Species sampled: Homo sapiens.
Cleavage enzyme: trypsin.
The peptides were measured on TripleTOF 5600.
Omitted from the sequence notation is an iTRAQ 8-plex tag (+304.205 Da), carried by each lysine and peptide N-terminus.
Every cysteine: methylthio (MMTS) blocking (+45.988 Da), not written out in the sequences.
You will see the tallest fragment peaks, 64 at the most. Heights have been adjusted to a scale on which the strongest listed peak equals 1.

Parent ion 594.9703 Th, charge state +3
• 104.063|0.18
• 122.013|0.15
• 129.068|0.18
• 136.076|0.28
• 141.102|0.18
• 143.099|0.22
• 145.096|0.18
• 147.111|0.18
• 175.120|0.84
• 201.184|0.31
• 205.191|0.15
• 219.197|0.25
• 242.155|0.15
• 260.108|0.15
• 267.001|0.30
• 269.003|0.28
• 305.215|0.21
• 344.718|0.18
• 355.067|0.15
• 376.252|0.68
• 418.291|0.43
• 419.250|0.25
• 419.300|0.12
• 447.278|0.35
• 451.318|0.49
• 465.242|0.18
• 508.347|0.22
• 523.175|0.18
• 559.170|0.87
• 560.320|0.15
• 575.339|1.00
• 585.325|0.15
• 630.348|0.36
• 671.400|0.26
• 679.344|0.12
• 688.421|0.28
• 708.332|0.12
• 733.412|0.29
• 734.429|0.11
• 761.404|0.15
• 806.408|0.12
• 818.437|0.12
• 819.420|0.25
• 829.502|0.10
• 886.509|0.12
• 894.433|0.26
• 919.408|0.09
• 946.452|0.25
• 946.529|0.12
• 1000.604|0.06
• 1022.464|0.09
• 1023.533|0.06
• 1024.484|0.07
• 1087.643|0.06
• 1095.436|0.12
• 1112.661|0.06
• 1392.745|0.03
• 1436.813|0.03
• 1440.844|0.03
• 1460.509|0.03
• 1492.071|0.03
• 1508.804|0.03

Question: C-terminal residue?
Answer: Arginine, written R.

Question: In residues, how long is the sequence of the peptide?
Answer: Residue count: 15.

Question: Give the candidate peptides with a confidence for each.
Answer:
* AAQLCGAGMAAVVDR	secure, 99%

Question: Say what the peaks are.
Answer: 175.120 [y1] | 630.348 [y6] | 761.404 [y7] | 946.452 [y10] | 376.252 [b1] | 447.278 [b2] | 575.339 [b3] | 688.421 [b4] | 894.433 [b6] | 671.400 [b4-NH3] | 819.420 [b5-H2O]

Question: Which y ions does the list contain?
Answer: y1, y6, y7 and y10.